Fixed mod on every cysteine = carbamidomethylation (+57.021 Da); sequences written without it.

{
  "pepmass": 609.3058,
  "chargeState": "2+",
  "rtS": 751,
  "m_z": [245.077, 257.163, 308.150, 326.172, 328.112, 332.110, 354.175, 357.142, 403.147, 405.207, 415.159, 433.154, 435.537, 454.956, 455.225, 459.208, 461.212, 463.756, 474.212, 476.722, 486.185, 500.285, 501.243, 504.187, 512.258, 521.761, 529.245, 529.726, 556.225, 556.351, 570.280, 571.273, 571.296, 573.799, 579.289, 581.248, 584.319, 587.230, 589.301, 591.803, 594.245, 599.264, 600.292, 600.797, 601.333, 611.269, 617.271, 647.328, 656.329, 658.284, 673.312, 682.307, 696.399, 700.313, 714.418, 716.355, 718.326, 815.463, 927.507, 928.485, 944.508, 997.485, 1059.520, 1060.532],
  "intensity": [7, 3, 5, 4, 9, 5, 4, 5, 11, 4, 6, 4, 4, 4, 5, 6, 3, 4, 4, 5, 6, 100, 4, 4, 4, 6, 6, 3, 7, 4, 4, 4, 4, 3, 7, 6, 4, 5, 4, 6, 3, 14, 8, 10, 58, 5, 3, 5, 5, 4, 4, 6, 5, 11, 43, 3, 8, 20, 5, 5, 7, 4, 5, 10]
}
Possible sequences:
1. ASDETLTPQQK (confident, 99%)
PTMs: none | Elemental formula: C50H84N14O21 | Calculated mass: 1216.5935 Da | Precursor error: +2.9 ppm | Explained intensity: 66% | Bond coverage: 6 of 10 | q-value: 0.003 | Source protein: Alkyl hydroperoxide reductase AhpD (ahpD, Q578J2) | Stretches of unproven order: A1-S2, P8-K11
Matched peaks:
| m/z | ion |
|---|---|
| 500.29 | y4 |
| 601.33 | y5 |
| 714.42 | y6 |
| 815.46 | y7 |
| 944.51 | y8 |
| 1059.52 | y9 |
| 403.15 | b4 |
| 504.19 | b5 |
| 617.27 | b6 |
| 718.33 | b7 |
| 257.16 | y2-18 |
| 696.40 | y6-18 |
| 463.76 | y8-18^2 |
| 521.76 | y9-17^2 |
| 486.19 | b5-18 |
| 599.26 | b6-18 |
| 700.31 | b7-18 |
| 600.29 | precursor-18^2 |
| 600.80 | precursor-17^2 |
| 245.08 | internal DE |
| 332.11 | internal SDE |
| 354.18 | internal PQQ |
| 433.15 | internal SDET |
| 455.23 | internal TPQQ |
| 459.21 | internal DETL |

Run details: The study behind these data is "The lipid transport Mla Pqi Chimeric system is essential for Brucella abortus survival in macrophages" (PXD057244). Sample species: Brucella abortus. Sample details: material: cell lysate; extract: Strep-tag affinity pull-down of MpcA (MagStrep XT beads). Digestion was done with trypsin. For these measurements the instrument was timsTOF Pro.